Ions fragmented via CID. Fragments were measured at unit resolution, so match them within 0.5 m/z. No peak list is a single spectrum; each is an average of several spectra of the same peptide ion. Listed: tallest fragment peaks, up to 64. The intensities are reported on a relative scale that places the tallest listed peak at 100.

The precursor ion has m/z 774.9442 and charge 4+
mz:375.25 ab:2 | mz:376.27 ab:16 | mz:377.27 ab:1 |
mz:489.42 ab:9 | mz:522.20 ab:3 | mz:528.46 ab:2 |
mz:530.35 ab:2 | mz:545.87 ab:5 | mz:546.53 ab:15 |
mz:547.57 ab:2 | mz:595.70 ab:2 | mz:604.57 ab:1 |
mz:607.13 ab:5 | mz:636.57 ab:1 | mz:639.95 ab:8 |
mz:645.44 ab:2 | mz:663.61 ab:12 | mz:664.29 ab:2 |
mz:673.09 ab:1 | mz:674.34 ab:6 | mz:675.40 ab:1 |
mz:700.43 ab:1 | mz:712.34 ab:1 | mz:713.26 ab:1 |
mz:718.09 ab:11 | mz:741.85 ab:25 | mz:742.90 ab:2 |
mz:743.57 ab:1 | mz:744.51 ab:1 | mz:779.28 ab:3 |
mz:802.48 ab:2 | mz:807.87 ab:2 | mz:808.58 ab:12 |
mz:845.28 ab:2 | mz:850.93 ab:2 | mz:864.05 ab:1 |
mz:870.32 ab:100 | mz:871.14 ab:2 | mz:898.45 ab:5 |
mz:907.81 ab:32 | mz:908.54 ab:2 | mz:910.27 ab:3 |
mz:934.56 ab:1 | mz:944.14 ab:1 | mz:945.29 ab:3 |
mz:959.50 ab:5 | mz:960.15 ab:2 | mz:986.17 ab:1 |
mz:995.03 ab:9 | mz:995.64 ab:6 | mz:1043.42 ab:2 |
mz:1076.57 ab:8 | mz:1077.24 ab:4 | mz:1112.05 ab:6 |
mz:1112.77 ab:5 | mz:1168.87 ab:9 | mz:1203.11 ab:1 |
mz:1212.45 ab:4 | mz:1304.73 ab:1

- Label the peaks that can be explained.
  376.27  y1+
489.42  y2+
546.53  y3+
674.34  y4+
639.95  y10++
910.27  b13++
959.50  b14++
995.03  b15++
1076.57  b16++
1112.05  b17++
1168.87  b18++
1212.45  b19++
870.32  b21+++
377.27  y1+ isotope
547.57  y3+ isotope
675.40  y4+ isotope

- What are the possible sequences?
  [TMT6plex]-ALLGESNEFVGDK[TMT6plex]VAYALSQGLK[TMT6plex] (very strong, 99%)

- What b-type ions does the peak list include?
  b13, b14, b15, b16, b17, b18, b19 and b21.

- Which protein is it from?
  Triosephosphate isomerase, cytosolic (P12863), residues 101 to 123.

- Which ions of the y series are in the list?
  y1, y2, y3, y4 and y10.